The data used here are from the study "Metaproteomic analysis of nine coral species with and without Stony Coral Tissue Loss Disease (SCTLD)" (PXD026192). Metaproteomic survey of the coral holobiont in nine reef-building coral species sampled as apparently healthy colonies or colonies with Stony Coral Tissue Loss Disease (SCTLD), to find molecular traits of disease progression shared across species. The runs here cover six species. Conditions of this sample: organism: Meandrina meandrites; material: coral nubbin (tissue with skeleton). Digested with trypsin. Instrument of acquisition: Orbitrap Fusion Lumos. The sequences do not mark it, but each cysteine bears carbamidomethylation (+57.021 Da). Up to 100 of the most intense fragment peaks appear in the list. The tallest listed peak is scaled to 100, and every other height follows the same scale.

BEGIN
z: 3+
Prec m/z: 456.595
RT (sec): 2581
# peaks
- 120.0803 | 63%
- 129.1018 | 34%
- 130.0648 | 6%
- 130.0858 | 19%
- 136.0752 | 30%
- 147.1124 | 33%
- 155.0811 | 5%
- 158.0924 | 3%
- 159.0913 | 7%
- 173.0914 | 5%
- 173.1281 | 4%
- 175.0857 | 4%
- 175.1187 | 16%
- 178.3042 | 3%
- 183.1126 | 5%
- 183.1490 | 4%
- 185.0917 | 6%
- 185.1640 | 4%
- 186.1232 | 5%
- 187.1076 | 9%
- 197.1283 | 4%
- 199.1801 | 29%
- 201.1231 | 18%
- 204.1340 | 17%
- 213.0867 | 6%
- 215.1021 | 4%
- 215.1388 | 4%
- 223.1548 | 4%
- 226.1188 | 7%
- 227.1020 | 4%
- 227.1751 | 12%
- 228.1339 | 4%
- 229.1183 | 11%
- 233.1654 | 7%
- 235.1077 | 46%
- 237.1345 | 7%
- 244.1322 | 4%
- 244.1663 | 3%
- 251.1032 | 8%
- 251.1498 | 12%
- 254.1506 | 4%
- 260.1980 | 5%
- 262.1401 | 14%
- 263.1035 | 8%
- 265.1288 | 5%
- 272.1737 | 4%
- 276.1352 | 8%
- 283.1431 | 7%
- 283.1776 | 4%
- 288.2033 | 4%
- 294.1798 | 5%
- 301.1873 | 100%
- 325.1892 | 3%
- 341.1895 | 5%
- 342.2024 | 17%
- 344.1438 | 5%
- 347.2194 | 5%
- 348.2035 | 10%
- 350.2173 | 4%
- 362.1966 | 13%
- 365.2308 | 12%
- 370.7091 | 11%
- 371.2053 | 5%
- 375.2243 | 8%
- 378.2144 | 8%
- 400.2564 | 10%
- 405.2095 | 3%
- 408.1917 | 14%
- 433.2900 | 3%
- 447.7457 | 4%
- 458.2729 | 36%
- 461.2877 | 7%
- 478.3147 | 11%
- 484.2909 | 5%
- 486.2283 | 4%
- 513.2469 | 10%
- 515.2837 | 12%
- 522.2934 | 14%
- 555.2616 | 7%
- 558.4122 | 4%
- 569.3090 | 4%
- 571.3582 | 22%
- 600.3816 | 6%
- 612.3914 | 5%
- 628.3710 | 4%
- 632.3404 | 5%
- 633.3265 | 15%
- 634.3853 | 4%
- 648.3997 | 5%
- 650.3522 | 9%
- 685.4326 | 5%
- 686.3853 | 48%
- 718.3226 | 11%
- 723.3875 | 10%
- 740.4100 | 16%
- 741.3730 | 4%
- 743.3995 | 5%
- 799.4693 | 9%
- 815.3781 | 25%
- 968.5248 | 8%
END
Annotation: 120.0803 immonium F, 129.1018 y1-18, 130.0858 y1-17, 147.1124 y1, 186.1232 y2-18, 187.1076 y2-17, 204.1340 y2, 254.1506 internal-VPG, 283.1776 y3-18, 301.1873 y3, 344.1438 internal-DID, 347.2194 b3-18, 348.2035 b3-17, 350.2173 internal-VHL, 362.1966 b6-17^2, 365.2308 b3, 370.7091 b6^2, 400.2564 y4, 461.2877 b4-17, 478.3147 b4, 513.2469 internal-HLFD, 515.2837 y5, 628.3710 y6, 723.3875 b6-17, 740.4100 b6, 743.3995 y7, 968.5248 b8
Candidate peptides:
- KVHLFDIDVPGK 0.99
Modified residues: none; Chemical formula: C64H102N16O17; Matched intensity: 40%; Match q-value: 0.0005; Precursor neutral mass: 1366.763 Da; Order taken from the database: K1-H3